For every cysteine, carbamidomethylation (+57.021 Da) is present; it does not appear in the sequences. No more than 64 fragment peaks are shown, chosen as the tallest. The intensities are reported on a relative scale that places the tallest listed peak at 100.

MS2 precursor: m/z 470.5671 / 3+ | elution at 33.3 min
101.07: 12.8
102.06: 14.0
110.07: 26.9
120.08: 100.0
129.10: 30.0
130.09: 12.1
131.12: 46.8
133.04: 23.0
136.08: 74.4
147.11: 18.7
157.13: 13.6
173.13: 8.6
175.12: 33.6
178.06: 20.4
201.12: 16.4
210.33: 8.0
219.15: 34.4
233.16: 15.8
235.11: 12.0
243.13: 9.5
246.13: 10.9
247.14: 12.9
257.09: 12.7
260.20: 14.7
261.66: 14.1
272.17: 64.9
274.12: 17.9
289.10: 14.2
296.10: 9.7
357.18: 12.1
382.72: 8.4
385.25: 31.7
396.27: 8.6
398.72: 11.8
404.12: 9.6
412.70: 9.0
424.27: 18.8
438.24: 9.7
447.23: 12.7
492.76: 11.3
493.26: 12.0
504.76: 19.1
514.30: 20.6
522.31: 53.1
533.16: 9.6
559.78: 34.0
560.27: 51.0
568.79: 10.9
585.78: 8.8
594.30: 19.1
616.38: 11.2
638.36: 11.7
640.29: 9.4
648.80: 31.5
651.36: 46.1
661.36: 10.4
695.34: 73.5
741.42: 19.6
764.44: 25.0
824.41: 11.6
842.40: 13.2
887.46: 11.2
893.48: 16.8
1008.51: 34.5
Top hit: LCQDEIEHLPR
Conf.: 99%
Monoisotopic mass: 1408.6769 Da | Mass error: +1.8 ppm | Explained intensity: 44% | Bonds covered: 10 of 10 | Protein: Apoptosis inhibitor 5-like (LOC116306819, A0A6P8J5X7) | Location: 89-99 | Neutral mass: 1408.679 Da | Stretches of unproven order: none
Peak labels:
* 175.12 = y1
* 272.17 = y2
* 385.25 = y3
* 522.31 = y4
* 261.66 = y4^2
* 651.36 = y5
* 764.44 = y6
* 382.72 = y6^2
* 893.48 = y7
* 1008.51 = y8
* 504.76 = y8^2
* 568.79 = y9^2
* 648.80 = y10^2
* 274.12 = b2
* 438.24 = y7-H2O^2
* 559.78 = y9-H2O^2
* 560.27 = y9-NH3^2
* 640.29 = y10-NH3^2
* 246.13 = a2
* 404.12 = int CQD
* 533.16 = int CQDE
* 101.07 = imm. Q
* 102.06 = imm. E
* 110.07 = imm. H
* 133.04 = imm. C(cam)

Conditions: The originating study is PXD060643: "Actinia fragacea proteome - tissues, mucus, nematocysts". organism=Actinia fragacea. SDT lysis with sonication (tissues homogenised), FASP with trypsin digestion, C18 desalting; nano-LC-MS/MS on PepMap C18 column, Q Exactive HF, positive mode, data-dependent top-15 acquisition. Digestion protease: trypsin. Instrument of acquisition: Q Exactive HF.